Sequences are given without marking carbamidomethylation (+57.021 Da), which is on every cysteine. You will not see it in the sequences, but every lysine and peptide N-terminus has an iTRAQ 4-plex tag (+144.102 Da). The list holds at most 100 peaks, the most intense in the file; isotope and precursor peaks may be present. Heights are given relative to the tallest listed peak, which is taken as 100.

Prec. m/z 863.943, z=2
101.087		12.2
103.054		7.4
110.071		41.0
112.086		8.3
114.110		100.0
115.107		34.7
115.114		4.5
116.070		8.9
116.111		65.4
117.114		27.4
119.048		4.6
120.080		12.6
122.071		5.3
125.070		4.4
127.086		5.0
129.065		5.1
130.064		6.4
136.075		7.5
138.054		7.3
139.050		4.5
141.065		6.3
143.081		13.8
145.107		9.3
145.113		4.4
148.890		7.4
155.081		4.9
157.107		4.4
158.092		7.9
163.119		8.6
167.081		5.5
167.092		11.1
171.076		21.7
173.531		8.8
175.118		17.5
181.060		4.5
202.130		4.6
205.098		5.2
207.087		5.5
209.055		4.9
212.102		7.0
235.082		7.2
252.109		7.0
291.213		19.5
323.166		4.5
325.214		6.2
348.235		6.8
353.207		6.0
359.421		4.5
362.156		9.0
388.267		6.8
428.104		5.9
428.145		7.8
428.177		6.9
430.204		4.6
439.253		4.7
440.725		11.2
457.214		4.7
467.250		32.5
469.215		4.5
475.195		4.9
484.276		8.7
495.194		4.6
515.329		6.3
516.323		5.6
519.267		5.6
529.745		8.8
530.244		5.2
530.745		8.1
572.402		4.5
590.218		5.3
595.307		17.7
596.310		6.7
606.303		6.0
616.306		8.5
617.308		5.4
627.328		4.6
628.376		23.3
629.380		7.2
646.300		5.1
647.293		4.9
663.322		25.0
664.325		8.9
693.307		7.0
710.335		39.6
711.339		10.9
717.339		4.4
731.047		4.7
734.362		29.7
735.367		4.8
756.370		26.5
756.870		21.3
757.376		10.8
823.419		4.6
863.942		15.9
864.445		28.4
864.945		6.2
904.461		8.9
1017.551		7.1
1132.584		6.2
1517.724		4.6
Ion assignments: 175.118 is y1 +R, 519.267 is y4 +CLA, 606.303 is y5 +S, 663.322 is y6 +G, 734.362 is y7 +A, 904.461 is y9 +GL, 1017.551 is y10 +L, 1132.584 is y11 +D, 756.370 is y14^2+ +HNQ, 353.207 is b2 +AH, 467.250 is b3 +N, 595.307 is b4 +Q, 710.335 is b5 +D, 823.419 is b6 +L, 440.725 is b7^2+ +G, 157.107 is y1-H2O, 158.092 is y1-NH3, 646.300 is y6-NH3, 717.339 is y7-NH3, 693.307 is b5-NH3, 325.214 is a2, 439.253 is a3, 863.942 is precursor^2+, 495.194 is int(HNQD), 110.071 is Imm-H, 112.086 is Imm-R-NH3, 114.110 is reporter, 115.107 is reporter, 115.114 is reporter, 116.111 is reporter, 117.114 is reporter, 596.310 is b4 isotope, 664.325 is y6 isotope, 711.339 is b5 isotope, 735.367 is y7 isotope, 756.870 is y14^2+ isotope, 757.376 is y14^2+ 2nd isotope, 864.445 is precursor^2+ isotope, 864.945 is precursor^2+ 2nd isotope
Candidate: AHNQDLGLAGSCLAR
Confidence: firm, 99%
Runners-up: -
PTMs: only the fixed ones; Calculated mass: 1725.8702 Da; Organism: Homo sapiens; Precursor neutral mass: 1725.871 Da; Stretches of unproven order: C12-A14

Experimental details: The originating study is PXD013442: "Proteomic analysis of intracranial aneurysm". The analysed material came from Homo sapiens. Conditions of this sample: material: brain vessel tissue; groups in itraq mix: control and three intracranial aneurysm subgroups (pooled). Enzyme used for proteolysis: trypsin. Acquisition: HCD on LTQ Orbitrap.